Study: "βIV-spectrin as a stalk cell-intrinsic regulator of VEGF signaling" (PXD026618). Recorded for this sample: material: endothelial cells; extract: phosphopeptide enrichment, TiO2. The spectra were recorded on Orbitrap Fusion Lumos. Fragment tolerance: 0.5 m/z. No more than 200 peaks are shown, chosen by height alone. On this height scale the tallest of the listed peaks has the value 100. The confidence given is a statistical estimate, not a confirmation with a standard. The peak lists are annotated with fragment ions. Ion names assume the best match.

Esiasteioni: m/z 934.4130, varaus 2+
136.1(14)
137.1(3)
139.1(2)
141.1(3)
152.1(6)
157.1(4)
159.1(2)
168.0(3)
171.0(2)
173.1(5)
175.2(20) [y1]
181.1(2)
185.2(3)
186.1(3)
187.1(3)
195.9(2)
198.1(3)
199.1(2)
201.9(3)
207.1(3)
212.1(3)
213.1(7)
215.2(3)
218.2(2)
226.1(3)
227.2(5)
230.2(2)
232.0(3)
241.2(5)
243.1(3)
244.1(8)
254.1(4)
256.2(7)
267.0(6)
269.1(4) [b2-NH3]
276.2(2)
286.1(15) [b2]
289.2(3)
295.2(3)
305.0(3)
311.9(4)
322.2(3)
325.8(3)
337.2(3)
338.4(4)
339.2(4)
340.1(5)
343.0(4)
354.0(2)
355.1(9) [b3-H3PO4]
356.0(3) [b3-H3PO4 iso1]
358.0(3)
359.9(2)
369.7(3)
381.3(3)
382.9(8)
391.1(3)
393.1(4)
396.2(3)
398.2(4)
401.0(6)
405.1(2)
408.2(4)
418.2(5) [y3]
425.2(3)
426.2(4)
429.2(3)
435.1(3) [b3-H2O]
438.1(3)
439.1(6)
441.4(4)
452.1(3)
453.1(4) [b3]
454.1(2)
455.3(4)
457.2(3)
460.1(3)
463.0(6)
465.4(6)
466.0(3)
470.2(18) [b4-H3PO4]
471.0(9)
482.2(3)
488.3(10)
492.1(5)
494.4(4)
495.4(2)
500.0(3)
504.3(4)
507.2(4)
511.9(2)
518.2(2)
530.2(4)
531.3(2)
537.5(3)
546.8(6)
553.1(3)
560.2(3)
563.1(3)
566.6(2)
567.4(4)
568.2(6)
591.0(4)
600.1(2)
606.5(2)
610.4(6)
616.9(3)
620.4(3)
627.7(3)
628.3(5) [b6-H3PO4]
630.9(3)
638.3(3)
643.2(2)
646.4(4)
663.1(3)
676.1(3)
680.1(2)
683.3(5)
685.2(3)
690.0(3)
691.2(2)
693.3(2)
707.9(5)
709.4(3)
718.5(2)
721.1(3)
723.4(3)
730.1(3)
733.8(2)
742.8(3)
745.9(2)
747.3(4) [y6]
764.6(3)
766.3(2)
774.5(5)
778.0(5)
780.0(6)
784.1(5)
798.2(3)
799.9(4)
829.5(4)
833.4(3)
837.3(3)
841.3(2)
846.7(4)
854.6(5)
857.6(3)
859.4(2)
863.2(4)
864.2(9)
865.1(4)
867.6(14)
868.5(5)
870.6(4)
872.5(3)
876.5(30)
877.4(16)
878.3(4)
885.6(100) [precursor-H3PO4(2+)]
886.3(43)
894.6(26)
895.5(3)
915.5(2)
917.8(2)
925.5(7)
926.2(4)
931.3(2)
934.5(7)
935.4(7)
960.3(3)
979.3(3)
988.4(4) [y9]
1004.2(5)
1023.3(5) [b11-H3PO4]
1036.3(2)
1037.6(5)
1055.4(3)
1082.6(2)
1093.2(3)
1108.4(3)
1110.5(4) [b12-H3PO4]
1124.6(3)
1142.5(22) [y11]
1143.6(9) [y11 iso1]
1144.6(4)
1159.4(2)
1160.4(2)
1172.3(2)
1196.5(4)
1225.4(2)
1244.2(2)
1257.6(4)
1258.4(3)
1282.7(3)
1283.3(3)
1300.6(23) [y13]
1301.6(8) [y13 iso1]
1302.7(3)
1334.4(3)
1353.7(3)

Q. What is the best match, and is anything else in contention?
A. RES[+79.9663]DGTPGGLASLENER (0.95); else RESDGT[+79.9663]PGGLASLENER (0.05)
The peaks do not settle the modification site.

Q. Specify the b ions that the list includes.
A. b2 and b3.

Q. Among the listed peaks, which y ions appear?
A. y1, y3, y6, y9, y11 and y13.

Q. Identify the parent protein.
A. Sorbin and SH3 domain-containing protein 1 (Sorbs1, Q62417), residues 430 to 446.